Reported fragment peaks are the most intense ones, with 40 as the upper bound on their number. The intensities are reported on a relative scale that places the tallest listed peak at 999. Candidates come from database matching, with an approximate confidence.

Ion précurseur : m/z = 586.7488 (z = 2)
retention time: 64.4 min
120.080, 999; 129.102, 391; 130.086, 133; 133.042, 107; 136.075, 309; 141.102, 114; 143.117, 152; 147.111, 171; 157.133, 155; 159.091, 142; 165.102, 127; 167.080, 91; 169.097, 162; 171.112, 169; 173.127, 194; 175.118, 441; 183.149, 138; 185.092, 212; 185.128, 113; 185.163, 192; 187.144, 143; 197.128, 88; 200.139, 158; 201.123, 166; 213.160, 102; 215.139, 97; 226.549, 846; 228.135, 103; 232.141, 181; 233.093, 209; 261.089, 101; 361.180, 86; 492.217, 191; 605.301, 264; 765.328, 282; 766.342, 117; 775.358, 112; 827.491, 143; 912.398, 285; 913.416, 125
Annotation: y1 +R (175.12) | y2 +G (232.14) | y3 +E (361.18) | y4 +M (492.22) | y5 +L (605.30) | y6 +C(+57.02) (765.33) | y7 +F (912.40) | b2 +EM (261.09) | a2 (233.09) | F immonium (120.08) | C(cam) immonium (133.04)
Proposed sequence: EMFC(+57.02)LMEGR [99%]
Modifications: carbamidomethylation on C4 | Matched intensity: 38% | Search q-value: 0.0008 | Measured neutral mass: 1171.483 Da

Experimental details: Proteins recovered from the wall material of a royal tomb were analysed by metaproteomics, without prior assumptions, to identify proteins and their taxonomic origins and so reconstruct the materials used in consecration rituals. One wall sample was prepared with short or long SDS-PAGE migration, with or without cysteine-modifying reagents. The sample: material: tomb wall material. Proteolytic enzyme: trypsin. Spectra from Orbitrap Exploris 480.